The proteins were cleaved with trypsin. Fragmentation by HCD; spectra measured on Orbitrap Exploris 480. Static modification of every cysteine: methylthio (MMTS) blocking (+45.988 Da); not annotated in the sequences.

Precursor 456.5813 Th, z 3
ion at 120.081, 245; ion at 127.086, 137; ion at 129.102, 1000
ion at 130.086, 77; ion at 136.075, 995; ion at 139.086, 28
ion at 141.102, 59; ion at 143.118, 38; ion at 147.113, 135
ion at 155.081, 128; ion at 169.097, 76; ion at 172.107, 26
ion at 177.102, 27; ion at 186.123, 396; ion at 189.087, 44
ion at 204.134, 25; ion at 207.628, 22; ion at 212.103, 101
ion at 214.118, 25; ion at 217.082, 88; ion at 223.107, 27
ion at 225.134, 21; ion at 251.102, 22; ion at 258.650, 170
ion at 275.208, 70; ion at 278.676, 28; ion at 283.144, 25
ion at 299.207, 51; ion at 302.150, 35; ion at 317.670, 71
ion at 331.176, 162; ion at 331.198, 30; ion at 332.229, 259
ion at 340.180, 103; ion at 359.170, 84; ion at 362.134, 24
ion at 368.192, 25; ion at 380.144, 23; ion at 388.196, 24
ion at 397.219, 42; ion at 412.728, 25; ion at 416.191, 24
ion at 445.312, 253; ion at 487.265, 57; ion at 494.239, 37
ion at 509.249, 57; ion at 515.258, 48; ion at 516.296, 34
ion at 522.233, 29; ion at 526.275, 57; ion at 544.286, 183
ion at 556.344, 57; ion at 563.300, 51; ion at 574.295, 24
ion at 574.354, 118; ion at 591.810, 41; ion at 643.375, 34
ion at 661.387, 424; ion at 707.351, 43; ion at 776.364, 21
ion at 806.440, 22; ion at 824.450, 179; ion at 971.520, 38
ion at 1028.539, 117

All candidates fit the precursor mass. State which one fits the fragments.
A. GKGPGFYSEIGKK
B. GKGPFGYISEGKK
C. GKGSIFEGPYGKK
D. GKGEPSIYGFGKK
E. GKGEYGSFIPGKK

The peptide is GKGPGFYSEIGKK (A). Number of matched b and y ions: 17 for A, 14 for B, 6 for C, 6 for D and 6 for E.

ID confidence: 0.99
Fragment matches: 147.113 -> y1; 275.208 -> y2; 332.229 -> y3; 445.312 -> y4; 574.354 -> y5; 661.387 -> y6; 331.198 -> y6++; 824.450 -> y7; 412.728 -> y7++; 971.520 -> y8; 1028.539 -> y9; 563.300 -> y10++; 591.810 -> y11++; 186.123 -> b2; 397.219 -> b5; 544.286 -> b6; 707.351 -> b7; 129.102 -> y1-H2O; 130.086 -> y1-NH3; 556.344 -> y5-H2O; 278.676 -> y5-H2O++; 643.375 -> y6-H2O; 806.440 -> y7-H2O; 169.097 -> b2-NH3; 225.134 -> b3-H2O; 526.275 -> b6-H2O; 776.364 -> b8-H2O; 127.086 -> int. GP-CO; 155.081 -> int. GP; 189.087 -> int. SE-CO; 212.103 -> int. GPG; 217.082 -> int. SE; 223.107 -> int. YS-CO; 251.102 -> int. YS; 299.207 -> int. IGK; 302.150 -> int. PGF; 359.170 -> int. GPGF; 362.134 -> int. YSE-H2O; 380.144 -> int. YSE; 120.081 -> imm(F); 136.075 -> imm(Y)